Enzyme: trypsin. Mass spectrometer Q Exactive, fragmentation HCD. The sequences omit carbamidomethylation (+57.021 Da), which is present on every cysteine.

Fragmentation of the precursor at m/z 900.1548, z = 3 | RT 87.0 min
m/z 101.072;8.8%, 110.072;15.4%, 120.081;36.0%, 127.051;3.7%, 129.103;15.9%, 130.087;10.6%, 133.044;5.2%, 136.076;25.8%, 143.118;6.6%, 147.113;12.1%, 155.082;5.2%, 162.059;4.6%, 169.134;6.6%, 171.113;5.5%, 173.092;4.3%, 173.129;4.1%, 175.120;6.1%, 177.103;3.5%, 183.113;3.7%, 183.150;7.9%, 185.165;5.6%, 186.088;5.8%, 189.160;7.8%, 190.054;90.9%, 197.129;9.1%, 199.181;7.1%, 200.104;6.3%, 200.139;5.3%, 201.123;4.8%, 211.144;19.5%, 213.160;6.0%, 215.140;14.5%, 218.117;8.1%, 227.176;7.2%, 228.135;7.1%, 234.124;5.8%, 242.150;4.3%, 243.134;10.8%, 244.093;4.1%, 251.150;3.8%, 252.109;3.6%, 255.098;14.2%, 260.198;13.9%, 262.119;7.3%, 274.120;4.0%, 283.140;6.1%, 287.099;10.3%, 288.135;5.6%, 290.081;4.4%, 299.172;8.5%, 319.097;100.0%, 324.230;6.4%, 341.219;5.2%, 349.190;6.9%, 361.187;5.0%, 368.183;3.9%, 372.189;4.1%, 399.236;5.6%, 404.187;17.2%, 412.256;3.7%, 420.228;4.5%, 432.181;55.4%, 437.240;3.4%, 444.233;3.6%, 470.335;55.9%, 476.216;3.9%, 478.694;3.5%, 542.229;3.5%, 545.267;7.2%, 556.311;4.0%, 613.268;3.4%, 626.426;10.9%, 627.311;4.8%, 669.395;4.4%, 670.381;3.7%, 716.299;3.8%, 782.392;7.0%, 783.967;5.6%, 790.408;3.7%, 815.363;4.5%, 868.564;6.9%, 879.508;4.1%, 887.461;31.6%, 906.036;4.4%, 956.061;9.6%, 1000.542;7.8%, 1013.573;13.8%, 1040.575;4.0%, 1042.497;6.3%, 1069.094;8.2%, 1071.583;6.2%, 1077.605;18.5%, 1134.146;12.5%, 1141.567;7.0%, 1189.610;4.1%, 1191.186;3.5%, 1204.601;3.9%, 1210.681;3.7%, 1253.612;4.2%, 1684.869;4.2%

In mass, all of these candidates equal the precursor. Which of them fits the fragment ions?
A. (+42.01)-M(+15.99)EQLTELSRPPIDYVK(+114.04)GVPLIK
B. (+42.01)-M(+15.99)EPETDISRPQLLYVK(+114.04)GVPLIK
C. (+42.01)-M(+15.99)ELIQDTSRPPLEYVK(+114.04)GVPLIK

(+42.01)-M(+15.99)ELIQDTSRPPLEYVK(+114.04)GVPLIK, option C. Count of matched b and y ions: 7 for A, 7 for B and 14 for C.

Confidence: very strong, 99%
Fragment assignments: [(101.072, "imm Q"), (129.103, "y1-H2O"), (130.087, "y1-NH3"), (136.076, "imm Y"), (147.113, "y1"), (162.059, "a1"), (169.134, "internal-VP-CO"), (183.150, "internal-PL-CO"), (190.054, "b1"), (197.129, "internal-VP"), (199.181, "internal-LI-CO"), (211.144, "internal-PL"), (215.140, "internal-EL-CO"), (227.176, "internal-LI"), (242.150, "internal-IQ"), (243.134, "internal-EL"), (244.093, "internal-QD"), (255.098, "b2-CH4SO"), (260.198, "y2"), (319.097, "b2"), (324.230, "internal-PLI"), (368.183, "b3-CH4SO"), (399.236, "internal-VK(+114.04)G"), (404.187, "a3"), (432.181, "b3"), (437.240, "internal-PPLE"), (470.335, "y4"), (545.267, "b4"), (626.426, "y6"), (783.967, "y13 2+"), (868.564, "y7"), (956.061, "y16 2+"), (1013.573, "y17 2+"), (1069.094, "y18-NH3 2+"), (1077.605, "y18 2+"), (1134.146, "y19 2+")]